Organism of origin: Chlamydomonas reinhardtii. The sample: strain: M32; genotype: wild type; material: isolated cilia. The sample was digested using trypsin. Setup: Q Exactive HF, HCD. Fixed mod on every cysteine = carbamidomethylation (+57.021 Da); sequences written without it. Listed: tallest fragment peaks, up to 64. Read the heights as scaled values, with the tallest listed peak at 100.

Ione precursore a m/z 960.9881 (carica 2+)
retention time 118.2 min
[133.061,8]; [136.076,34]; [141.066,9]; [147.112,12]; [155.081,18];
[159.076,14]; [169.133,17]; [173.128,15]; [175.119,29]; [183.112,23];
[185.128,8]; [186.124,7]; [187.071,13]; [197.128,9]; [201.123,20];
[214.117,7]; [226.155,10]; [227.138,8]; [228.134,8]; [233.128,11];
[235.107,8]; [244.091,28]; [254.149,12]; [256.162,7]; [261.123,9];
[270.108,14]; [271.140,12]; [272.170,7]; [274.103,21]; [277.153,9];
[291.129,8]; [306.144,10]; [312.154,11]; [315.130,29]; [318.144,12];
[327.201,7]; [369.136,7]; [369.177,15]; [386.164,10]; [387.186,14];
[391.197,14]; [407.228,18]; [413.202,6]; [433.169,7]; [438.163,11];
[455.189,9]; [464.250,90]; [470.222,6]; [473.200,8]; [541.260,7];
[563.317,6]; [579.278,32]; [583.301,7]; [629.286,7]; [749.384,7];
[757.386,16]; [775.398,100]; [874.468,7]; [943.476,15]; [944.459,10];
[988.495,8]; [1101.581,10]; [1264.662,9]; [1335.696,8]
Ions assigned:
* 147.112 = y1
* 407.228 = y3
* 464.250 = y4
* 579.278 = y5
* 775.398 = y7
* 874.468 = y8
* 988.495 = y9
* 1101.581 = y10
* 1264.662 = y11
* 1335.696 = y12
* 201.123 = b2
* 387.186 = b4
* 757.386 = y7-H2O
* 183.112 = b2-H2O
* 254.149 = b3-H2O
* 369.177 = b4-H2O
* 173.128 = a2
* 141.066 = int SA-H2O
* 155.081 = int GP
* 159.076 = int SA
* 169.133 = int VP-CO
* 186.124 = int NV-CO
* 187.071 = int AD
* 197.128 = int VP
* 214.117 = int NV
* 228.134 = int IN
* 233.128 = int PY-CO
* 235.107 = int AY
* 244.091 = int DQ
* 261.123 = int PY
* 270.108 = int DGP
* 271.140 = int QAA
* 274.103 = int SAD
* 277.153 = int YI
* 306.144 = int AAY
* 312.154 = int PVD
* 315.130 = int ADQ
* 318.144 = int GPY
* 327.201 = int INV
* 386.164 = int ADQA
* 391.197 = int YIN
* 433.169 = int DGPY
* 136.076 = Imm-Y
What it could be:
1) LSADQAAYINVPVDGPYK - 99%
Theoretical neutral mass: 1919.9629 Da | Precursor error: -0.6 ppm | Explained intensity: 80% | Backbone bonds with an ion: 12 of 17 | Observed mass: 1919.962 Da